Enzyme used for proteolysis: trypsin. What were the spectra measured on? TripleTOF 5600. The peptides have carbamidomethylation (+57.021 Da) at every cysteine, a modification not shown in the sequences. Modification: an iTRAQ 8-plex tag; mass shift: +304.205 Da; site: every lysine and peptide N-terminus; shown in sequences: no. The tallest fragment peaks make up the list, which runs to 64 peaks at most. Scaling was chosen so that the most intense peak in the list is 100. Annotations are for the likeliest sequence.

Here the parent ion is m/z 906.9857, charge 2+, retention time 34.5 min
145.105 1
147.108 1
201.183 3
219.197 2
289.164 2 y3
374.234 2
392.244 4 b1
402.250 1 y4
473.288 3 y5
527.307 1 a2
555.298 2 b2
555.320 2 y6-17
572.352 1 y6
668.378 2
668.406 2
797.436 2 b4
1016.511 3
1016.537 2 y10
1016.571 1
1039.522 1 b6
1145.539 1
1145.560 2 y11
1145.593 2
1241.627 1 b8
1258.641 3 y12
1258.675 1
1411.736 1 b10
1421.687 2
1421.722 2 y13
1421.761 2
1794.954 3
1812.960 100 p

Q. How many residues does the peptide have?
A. 14 residues.

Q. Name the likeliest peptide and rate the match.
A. SYLENQMAVALGGR [firm, 99%]